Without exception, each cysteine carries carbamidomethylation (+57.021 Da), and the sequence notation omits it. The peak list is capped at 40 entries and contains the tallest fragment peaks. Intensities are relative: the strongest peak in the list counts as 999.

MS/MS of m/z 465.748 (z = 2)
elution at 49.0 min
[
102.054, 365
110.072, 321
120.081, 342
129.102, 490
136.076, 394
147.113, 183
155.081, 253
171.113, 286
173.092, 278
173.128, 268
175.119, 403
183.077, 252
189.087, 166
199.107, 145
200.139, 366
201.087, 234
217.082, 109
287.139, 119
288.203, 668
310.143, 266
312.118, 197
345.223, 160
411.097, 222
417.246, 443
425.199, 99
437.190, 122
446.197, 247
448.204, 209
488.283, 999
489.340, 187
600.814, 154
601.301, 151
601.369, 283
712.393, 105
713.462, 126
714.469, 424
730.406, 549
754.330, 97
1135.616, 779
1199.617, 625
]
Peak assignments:
- y1 +R, 175.119
- y2 +L, 288.203
- y3 +E, 417.246
- y4 +A, 488.283
- y5 +L, 601.369
- y6 +E, 730.406
- b2 +EA, 201.087
- y6-H2O, 712.393
- b2-H2O, 183.077
- b3-H2O, 312.118
- b4-H2O, 425.199
- a1, 102.054
- a2, 173.092
Peptide candidates:
1. EAELAELR (firm)
Calculated mass: 929.4818 Da; Matched intensity: 40%; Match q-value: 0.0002; Order not fixed by the main ion series: E1-A2

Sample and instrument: The biological material was derived from Drosophila melanogaster. Sample details: strain: w1118; material: sperm from seminal vesicles; time: 7 days old; medium: cornmeal medium. Protease used: trypsin. Data acquired on Q Exactive.